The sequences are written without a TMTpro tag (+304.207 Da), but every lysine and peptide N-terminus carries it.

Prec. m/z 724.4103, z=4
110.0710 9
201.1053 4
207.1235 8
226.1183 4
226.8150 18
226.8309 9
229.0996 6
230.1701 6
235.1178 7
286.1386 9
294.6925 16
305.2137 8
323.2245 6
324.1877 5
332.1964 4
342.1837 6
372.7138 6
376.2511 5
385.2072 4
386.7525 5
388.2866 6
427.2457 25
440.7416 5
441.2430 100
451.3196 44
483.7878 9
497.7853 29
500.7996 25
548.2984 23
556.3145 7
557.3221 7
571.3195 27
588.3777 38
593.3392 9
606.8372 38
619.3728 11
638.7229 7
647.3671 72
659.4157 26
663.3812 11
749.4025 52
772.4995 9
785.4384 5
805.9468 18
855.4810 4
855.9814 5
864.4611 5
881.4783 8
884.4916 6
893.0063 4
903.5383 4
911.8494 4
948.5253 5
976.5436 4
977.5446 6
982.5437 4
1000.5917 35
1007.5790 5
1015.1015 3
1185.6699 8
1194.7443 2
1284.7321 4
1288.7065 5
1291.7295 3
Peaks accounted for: y(1) +K (451.3196), y(2) +H (588.3777), y(2)++ (294.6925), y(3) +A (659.4157), y(4) +L (772.4995), y(4)++ (386.7525), y(5) +M (903.5383), y(6) +P (1000.5917), y(6)++ (500.7996), y(8) +GQ (1185.6699), y(8)++ (593.3392), y(9) +V (1284.7321), y(12)++ +GDI (785.4384), y(16)++ (1007.5790), b(2) +T(+27.99)N (548.2984), b(3) +V (647.3671), b(5) +PH (881.4783), b(5)++ (441.2430), b(6)++ +I (497.7853), b(7)++ +F (571.3195), b(8)++ +A (606.8372), b(9)++ +I (663.3812), b(11)++ +GD (749.4025), b(12)++ +I (805.9468), b(13)++ +V (855.4810), y(7)-NH3++ (556.3145), b(6)-H2O (976.5436), b(6)-NH3 (977.5446), a(3) (619.3728), internal-PM-CO (201.1053), internal-PH-CO (207.1235), internal-QP (226.1183), internal-PM (229.0996), internal-PH (235.1178), internal-IGD (286.1386), internal-IFA (332.1964), internal-PML (342.1837), internal-GDIV (385.2072), immonium H (110.0710), tag ion (305.2137), b(13)++ isotope (855.9814)
Possible peptides:
  T(+27.99)NVPHIFAIGDIVGQPMLAHK (prob. 0.90)
Mods: formylation on T1
Elemental formula: C120[13C]14H214N30[15N]4O34S
Calculated mass: 2893.6134 Da
Precursor error: -0.4 ppm
Matched intensity: 82%
Bond coverage: 16 of 20
Neutral mass: 2893.612 Da
Residues the ladder does not order: T1-N2, P4-H5, G10-D11, G14-Q15

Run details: Enzymatic digestion was performed using trypsin. Acquisition instrument: Orbitrap Fusion Lumos.